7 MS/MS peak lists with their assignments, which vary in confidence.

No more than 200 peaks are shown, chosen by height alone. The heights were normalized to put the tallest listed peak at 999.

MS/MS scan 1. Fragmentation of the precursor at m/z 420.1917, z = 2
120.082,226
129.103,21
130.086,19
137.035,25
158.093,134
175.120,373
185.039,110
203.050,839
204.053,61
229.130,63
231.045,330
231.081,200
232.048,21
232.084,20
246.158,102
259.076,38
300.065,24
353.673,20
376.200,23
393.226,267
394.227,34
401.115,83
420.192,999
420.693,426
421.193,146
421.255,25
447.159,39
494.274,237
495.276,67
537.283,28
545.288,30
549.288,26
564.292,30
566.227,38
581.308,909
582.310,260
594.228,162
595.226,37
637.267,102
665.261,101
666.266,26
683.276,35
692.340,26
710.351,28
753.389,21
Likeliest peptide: none found
Measured neutral mass: 838.369 Da

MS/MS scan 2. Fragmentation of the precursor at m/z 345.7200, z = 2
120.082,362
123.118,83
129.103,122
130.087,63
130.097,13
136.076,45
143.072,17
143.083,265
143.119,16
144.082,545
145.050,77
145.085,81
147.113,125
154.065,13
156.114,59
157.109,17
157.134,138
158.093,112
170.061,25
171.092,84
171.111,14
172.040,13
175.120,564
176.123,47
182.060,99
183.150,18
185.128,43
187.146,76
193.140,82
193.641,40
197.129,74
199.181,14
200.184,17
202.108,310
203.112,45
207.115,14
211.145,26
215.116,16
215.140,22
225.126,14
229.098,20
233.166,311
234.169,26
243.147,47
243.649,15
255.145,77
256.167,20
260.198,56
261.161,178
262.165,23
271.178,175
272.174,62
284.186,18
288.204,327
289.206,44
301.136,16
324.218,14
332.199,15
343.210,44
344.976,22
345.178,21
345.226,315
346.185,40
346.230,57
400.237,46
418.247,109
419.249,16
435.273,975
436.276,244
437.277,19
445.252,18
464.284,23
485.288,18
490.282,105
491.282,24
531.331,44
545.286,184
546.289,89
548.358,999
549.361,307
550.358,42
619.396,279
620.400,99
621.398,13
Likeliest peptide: none found
Measured neutral mass: 689.425 Da

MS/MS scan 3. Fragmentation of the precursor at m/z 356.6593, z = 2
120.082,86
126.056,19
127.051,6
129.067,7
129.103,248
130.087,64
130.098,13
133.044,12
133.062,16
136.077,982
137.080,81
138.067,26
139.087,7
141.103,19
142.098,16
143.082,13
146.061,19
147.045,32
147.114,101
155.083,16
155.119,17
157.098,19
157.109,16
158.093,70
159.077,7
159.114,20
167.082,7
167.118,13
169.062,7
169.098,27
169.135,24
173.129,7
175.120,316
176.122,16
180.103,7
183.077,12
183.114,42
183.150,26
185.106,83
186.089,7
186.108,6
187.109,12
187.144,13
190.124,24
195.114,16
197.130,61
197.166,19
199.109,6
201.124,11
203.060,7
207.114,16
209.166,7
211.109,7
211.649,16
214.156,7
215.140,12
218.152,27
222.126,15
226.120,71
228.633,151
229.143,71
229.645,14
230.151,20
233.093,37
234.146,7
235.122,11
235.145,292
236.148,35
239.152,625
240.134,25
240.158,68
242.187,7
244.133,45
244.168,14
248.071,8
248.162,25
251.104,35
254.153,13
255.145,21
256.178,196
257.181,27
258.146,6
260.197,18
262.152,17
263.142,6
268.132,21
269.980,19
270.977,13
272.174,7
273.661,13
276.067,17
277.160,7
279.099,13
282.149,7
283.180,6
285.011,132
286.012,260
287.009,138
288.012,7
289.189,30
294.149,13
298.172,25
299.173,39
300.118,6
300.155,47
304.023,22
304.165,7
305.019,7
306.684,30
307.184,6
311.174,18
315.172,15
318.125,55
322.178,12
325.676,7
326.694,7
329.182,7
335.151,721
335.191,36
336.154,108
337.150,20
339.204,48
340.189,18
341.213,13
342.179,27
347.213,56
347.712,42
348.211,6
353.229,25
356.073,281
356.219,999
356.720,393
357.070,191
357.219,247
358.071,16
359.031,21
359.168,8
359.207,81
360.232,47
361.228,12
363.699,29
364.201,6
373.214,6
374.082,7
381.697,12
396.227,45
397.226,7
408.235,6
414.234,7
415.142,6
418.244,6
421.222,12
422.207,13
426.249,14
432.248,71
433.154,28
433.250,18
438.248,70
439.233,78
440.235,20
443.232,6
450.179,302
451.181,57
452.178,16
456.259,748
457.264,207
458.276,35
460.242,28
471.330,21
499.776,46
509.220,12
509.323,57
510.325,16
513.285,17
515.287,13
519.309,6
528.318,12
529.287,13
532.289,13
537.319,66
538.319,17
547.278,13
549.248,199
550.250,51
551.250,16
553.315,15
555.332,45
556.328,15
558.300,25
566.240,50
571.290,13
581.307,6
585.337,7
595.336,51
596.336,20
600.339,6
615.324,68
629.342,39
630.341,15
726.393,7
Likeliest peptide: unassigned
Measured neutral mass: 711.304 Da

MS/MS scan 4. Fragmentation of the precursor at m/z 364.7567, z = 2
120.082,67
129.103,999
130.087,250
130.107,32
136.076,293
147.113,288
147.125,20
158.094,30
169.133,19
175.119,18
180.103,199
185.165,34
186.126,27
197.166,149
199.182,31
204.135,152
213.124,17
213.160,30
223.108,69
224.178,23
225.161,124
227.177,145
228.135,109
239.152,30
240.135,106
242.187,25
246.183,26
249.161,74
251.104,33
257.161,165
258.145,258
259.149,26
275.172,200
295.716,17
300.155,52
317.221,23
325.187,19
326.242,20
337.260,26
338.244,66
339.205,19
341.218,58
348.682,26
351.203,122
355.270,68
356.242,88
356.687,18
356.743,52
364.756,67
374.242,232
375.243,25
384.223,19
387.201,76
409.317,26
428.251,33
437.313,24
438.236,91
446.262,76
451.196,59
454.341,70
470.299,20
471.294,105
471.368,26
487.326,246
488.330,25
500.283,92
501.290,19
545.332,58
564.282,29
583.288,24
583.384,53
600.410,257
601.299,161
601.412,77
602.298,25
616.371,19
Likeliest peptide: KIIGAVK - very likely
Formula: C34H65N9O8
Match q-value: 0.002
Measured neutral mass: 727.499 Da
Matched peaks: 129.103 -> y1-H2O, 147.113 -> y1, 600.410 -> y6, 130.087 -> y1-NH3, 487.326 -> y5, 374.242 -> y4, 225.161 -> b2-NH3, 228.135 -> GAV internal, 356.242 -> prec-NH3 2+, 601.412 -> y6 isotope, 355.270 -> b3, 364.756 -> prec 2+, 338.244 -> b3-NH3, 341.218 -> IGAV internal, 583.384 -> y6-NH3, 356.743 -> prec-NH3 2+ isotope, 130.107 -> y1-H2O isotope, 337.260 -> b3-H2O, 246.183 -> y2, 242.187 -> b2, 488.330 -> y5 isotope, 375.243 -> y4 isotope, 224.178 -> b2-H2O, 317.221 -> y3, 470.299 -> y5-NH3

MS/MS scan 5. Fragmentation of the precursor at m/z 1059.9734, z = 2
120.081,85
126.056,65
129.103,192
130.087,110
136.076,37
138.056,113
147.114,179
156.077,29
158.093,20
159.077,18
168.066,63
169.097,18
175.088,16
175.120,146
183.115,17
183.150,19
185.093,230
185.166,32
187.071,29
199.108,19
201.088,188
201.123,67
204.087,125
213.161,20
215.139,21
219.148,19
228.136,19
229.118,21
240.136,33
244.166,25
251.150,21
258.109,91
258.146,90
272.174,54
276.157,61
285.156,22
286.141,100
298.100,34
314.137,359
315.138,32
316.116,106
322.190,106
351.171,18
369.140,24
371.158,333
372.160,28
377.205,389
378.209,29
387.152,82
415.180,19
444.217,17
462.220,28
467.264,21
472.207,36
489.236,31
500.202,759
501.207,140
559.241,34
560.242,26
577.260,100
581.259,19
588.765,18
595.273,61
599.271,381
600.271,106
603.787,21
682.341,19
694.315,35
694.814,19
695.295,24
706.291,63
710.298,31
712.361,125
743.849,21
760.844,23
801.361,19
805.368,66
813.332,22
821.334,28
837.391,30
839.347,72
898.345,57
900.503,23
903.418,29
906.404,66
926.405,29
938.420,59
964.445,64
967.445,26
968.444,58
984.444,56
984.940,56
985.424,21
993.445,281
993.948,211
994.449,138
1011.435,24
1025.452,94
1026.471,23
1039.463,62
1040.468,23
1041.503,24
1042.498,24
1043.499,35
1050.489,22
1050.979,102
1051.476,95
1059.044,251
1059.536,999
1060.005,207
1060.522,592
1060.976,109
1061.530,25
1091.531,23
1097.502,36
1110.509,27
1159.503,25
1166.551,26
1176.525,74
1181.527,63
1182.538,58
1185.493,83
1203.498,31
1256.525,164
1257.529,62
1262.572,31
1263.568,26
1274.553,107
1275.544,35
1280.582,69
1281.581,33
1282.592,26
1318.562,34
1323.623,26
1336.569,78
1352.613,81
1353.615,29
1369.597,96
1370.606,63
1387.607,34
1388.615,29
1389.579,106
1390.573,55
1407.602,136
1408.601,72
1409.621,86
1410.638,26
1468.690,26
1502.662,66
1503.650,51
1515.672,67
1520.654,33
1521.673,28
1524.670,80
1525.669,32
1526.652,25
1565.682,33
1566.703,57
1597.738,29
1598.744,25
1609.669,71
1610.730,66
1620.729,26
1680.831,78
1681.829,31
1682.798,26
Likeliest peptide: none found
Measured neutral mass: 2117.932 Da

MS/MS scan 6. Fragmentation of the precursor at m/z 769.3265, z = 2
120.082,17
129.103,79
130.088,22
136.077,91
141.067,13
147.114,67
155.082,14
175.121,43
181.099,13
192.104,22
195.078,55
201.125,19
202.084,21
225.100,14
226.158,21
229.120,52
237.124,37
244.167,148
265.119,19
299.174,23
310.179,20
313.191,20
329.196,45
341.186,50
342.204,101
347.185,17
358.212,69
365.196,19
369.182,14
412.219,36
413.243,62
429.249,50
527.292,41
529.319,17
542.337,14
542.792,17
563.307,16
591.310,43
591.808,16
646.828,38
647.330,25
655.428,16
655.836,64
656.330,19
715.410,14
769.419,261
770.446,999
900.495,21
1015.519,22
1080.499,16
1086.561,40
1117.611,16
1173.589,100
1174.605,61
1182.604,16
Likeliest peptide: unidentified
Measured neutral mass: 1536.638 Da

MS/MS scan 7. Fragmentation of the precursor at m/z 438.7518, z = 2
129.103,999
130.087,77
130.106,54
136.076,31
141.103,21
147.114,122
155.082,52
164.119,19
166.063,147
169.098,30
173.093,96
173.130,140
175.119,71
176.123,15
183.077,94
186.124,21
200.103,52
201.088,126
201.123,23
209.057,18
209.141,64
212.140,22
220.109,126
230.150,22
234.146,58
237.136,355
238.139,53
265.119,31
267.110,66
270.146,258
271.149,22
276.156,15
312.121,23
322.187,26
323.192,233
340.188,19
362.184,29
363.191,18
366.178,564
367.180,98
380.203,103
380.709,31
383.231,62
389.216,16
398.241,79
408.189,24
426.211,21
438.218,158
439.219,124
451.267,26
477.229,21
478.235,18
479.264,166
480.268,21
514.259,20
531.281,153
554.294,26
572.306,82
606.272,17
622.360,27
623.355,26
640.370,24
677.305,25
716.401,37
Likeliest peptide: not identified
Measured neutral mass: 875.489 Da

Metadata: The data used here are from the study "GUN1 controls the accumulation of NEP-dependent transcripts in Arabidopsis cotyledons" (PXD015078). The sample material stems from Arabidopsis thaliana. Digested with trypsin. The experiment used Q Exactive as its mass spectrometer.